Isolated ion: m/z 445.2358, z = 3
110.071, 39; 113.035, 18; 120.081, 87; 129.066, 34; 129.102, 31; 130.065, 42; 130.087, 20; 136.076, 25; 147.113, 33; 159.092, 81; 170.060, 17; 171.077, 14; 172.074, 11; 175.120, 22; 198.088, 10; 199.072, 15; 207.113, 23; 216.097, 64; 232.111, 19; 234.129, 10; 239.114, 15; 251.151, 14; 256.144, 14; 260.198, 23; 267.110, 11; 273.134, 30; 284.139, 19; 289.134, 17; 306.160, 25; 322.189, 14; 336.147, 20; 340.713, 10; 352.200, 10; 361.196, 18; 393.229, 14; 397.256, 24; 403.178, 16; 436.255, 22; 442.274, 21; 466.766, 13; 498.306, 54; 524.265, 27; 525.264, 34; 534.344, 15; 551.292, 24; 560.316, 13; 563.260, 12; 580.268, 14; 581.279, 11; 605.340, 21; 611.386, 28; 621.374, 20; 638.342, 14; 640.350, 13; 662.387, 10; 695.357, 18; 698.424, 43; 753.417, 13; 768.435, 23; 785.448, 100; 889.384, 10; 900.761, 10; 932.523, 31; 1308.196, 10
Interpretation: TNWFSSLTHLK
Est. probability: 0.99
Calculated monoisotopic mass: 1332.6826 Da | Intensity explained: 53% | Bonds covered: 9 of 10 | Observed mass: 1332.686 Da
Annotated peaks: 110.07 (imm. H), 120.08 (imm. F), 129.10 (y1-H2O), 130.09 (y1-NH3), 147.11 (y1), 159.09 (imm. W), 198.09 (b2-H2O), 199.07 (b2-NH3), 216.10 (b2), 239.11 (internal TH), 251.15 (internal HL), 260.20 (y2), 340.71 (y6-H2O(2+)), 352.20 (internal LTH), 393.23 (y7(2+)), 397.26 (y3), 466.77 (y8(2+)), 498.31 (y4), 551.29 (y9-NH3(2+)), 611.39 (y5), 698.42 (y6), 768.44 (y7-NH3), 785.45 (y7), 932.52 (y8)

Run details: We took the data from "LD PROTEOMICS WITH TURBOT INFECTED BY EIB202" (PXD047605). This sample is of Scophthalmus maximus origin. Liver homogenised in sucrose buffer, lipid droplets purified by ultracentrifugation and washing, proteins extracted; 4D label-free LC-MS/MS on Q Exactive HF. Recorded for this sample: material: liver lipid droplets; time: 48 hours post-injection; treatment: PBS injection (control). Protease for the digest: trypsin. Fragmentation: HCD; instrument: Q Exactive HF.